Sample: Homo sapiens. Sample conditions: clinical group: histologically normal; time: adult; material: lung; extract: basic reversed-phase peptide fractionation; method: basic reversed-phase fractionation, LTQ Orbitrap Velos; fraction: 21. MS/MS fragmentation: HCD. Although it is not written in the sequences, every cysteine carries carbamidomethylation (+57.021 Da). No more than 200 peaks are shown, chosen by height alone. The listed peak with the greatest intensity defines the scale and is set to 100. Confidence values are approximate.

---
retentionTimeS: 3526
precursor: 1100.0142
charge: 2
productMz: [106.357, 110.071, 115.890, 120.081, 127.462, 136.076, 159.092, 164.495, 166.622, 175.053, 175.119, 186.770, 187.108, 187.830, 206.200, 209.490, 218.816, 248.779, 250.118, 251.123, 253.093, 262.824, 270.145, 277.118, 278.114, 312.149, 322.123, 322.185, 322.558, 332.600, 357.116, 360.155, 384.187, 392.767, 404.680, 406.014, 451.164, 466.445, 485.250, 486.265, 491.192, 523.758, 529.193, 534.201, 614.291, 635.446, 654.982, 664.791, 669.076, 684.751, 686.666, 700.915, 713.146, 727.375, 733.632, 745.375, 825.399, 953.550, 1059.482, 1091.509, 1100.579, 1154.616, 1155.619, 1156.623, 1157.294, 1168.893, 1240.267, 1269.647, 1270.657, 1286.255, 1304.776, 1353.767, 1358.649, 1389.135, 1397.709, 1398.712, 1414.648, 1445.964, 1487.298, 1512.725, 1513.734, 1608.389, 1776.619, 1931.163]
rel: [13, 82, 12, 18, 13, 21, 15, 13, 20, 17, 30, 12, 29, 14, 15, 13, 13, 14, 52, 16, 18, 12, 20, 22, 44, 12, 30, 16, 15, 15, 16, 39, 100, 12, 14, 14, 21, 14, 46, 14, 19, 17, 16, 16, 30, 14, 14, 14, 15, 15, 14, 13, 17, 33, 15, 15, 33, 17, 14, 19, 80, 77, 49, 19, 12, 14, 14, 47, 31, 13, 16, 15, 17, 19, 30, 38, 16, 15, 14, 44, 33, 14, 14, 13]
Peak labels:
175.119: y1 +R
322.185: y2 +F
485.250: y3 +Y
614.291: y4 +E
727.375: y5 +I
953.550: y7 +LL
1154.616: y9 +SN
1269.647: y10 +N[Deamidated]
1397.709: y11 +Q
1512.725: y12 +D
825.399: y13++ +H
278.114: b2 +NY
250.118: a2
1091.509: precursor-NH3++
110.071: immonium H
120.081: immonium F
136.076: immonium Y
251.123: a2 iso1
1155.619: y9 iso1
1156.623: y9 iso2
1270.657: y10 iso1
1398.712: y11 iso1
1513.734: y12 iso1
Potential peptides:
- NYNSAHDQN[Deamidated]SNLLIEYFR [95%]
Mods: deamidation on N9
Mass error: +5.0 ppm
Explained intensity: 43%
Bonds covered: 12 of 17
Organism: Homo sapiens
Neutral mass: 2198.014 Da